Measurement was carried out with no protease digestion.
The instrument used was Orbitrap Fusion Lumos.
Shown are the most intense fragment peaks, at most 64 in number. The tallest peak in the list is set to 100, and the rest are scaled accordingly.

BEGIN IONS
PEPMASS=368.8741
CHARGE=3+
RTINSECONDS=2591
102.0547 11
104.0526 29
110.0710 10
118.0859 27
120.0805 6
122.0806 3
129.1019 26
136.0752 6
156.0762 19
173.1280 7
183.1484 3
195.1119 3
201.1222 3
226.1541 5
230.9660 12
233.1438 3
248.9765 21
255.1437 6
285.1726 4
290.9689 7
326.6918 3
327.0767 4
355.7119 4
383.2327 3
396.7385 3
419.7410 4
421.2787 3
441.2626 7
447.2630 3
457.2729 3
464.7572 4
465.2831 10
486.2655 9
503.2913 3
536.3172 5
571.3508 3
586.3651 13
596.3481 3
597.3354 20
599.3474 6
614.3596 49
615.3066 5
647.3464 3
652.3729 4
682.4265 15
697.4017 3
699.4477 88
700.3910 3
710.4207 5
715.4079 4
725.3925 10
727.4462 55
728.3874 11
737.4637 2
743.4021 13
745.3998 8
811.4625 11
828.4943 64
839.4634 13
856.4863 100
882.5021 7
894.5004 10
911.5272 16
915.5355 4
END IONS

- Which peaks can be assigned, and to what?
  - 856.4863: b7
- 699.4477: a6
- 828.4943: a7
- 727.4462: b6
- 614.3596: b5
- 104.0526: imm(M)
- 118.0859: y1
- 597.3354: b5-NH3
- 839.4634: b7-NH3
- 586.3651: a5
- 102.0547: imm(E)
- 486.2655: int(LRSE)
- 710.4207: b6-NH3
- 419.7410: b7-H2O^2
- 355.7119: b6-NH3^2
- 596.3481: b5-H2O

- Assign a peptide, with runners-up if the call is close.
  KLRSELEMV (prob. 99%)

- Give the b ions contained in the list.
  b5, b6 and b7.